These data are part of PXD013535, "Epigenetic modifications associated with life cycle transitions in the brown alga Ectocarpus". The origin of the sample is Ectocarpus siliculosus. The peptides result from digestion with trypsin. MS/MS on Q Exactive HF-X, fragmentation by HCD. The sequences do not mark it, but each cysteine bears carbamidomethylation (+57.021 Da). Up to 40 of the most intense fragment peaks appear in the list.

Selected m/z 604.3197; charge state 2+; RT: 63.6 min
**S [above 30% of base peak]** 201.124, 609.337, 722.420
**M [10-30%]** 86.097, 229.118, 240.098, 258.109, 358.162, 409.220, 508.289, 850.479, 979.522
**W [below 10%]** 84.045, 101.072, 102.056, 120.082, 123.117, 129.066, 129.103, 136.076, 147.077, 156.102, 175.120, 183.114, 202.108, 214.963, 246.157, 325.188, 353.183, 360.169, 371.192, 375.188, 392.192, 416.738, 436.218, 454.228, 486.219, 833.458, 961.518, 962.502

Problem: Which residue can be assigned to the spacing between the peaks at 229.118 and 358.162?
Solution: The gap equals 129.044 and corresponds to glutamate (E), which has a residue mass of 129.043.

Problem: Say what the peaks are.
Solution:
y1: 175.120
y2: 246.157
y3: 409.220
y4: 508.289
y5: 609.337
y6: 722.420
y7: 850.479
y8: 979.522
b2: 229.118
b3: 358.162
b4: 486.219
y3-17: 392.192
y7-17: 833.458
y7-18(2+): 416.738
y8-18: 961.518
a2: 201.124
int(EQ-18): 240.098
int(EQ): 258.109
int(IEQ-18): 353.183
int(IEQ): 371.192
imm E-18: 84.045
imm L/I: 86.097
imm Q: 101.072
imm E: 102.056
imm Y: 136.076

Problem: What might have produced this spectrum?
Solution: DIEQLTVYAR [almost certain, 99%]

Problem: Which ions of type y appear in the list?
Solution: y1, y2, y3, y4, y5, y6, y7 and y8.